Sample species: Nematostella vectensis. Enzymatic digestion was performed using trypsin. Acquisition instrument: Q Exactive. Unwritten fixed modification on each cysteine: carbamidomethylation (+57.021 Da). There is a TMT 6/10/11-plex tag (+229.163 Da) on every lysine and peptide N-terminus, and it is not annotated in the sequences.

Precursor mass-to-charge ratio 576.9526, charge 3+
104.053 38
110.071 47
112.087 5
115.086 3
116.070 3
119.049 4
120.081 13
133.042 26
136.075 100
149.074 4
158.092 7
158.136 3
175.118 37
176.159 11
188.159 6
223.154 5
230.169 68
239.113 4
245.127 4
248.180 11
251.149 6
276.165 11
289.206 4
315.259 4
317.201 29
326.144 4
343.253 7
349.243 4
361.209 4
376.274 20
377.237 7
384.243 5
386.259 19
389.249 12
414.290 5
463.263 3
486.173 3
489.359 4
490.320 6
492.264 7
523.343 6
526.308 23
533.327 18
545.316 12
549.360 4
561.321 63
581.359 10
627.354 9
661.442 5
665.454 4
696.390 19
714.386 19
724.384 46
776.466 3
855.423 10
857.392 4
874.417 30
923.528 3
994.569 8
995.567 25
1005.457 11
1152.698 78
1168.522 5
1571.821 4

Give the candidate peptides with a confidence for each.
#1 SPFYMCSTHLTR 0.99

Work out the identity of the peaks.
136.075 is imm Y | 230.169 is tag ion | 561.321 is b3 | 110.071 is imm H | 724.384 is b4 | 104.053 is imm M | 175.118 is y1 | 874.417 is y7 | 317.201 is b1 | 133.042 is imm C(cam) | 526.308 is y4 | 696.390 is a4 | 386.259 is a2 | 714.386 is y6 | 533.327 is a3 | 120.081 is imm F | 389.249 is y3 | 276.165 is y2 | 1005.457 is y8 | 855.423 is b5 | 627.354 is y5 | 158.092 is y1-NH3 | 251.149 is internal-HL | 112.087 is imm R-NH3 | 223.154 is internal-HL-CO | 1168.522 is y9 | 245.127 is internal-PF | 326.144 is internal-STH | 857.392 is y7-NH3 | 289.206 is a1 | 239.113 is internal-TH | 486.173 is internal-CSTH

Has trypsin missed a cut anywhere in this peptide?
No site was missed.